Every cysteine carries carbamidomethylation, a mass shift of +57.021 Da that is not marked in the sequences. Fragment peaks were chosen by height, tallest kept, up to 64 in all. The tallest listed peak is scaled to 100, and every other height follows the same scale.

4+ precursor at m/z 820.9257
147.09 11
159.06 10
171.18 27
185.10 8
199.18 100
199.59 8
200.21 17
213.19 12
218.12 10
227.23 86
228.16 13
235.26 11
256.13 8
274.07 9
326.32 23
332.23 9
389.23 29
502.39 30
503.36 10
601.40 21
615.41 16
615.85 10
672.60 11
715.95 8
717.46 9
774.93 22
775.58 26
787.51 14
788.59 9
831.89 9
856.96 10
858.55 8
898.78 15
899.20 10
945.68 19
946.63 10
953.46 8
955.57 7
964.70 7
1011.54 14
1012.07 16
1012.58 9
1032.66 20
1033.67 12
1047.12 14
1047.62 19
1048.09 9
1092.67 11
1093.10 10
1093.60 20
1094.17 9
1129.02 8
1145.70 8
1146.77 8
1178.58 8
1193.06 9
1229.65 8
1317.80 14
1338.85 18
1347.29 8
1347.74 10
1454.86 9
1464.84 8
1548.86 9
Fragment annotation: 147.09 [y1+], 218.12 [y2+], 332.23 [y3+], 389.23 [y4+], 502.39 [y5+], 601.40 [y6+], 672.60 [y7+], 787.51 [y8+], 858.55 [y9+], 945.68 [y10+], 1032.66 [y11+], 1145.70 [y12+], 1317.80 [y14+], 1464.84 [y15+], 1347.29 [y24++], 898.78 [y24+++], 227.23 [b2+], 326.32 [b3+], 856.96 [y17-H2O++], 955.57 [b8-NH3+], 199.18 [a2+], 159.06 [imm. W], 503.36 [y5+ M+1], 788.59 [y8+ M+1], 946.63 [y10+ M+1], 1033.67 [y11+ M+1]
Best match: LLVVYPWTQRFFEHFGDLSSADAVLGNAK
Confidence: very strong, 99%
Error: +0.6 ppm | Share of listed intensity explained: 53% | Neutral mass: 3279.674 Da | Stretches of unproven order: V4-Y5, P6-H14, G16-D17

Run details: Cleavage enzyme: trypsin. Frag. method: HCD. The fragment scans are low resolution (about ±0.5 m/z).